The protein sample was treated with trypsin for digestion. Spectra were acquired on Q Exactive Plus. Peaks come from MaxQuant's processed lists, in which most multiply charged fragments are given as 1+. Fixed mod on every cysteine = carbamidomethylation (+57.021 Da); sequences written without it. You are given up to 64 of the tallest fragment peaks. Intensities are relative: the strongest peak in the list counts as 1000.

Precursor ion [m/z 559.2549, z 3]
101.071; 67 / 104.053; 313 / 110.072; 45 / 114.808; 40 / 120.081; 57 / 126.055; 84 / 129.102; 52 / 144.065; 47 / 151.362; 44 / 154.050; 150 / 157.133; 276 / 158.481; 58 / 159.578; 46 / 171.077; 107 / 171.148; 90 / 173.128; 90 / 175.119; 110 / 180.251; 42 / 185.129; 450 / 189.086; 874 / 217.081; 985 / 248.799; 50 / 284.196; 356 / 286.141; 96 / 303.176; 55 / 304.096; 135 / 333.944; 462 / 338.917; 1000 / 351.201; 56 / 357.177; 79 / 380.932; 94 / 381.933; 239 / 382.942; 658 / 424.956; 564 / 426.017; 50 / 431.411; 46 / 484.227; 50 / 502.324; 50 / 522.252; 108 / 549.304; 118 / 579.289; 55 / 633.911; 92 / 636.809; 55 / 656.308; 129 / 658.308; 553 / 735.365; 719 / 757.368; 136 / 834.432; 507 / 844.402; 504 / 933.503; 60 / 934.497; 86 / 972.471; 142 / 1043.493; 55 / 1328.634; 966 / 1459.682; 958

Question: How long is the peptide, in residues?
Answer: Number of residues: 15.

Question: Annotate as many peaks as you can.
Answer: y1 = 175.119 | y2 = 303.176 | y4(2+) = 286.141 | y5 = 658.308 | y6 = 757.368 | y7 = 844.402 | y8 = 972.471 | y9 = 1043.493 | y9(2+) = 522.252 | y12 = 1328.634 | y13 = 1459.682 | b2 = 217.081 | y12-NH3(2+) = 656.308 | a2 = 189.086 | int LA-CO = 157.133 | int LA = 185.129 | int MGD = 304.096 | int GDLA = 357.177 | Imm-Q = 101.071 | Imm-M = 104.053 | Imm-H = 110.072

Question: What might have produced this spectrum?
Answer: SEMGDLAQSVSHMQR
Confidence: 0.99

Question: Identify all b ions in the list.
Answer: b2.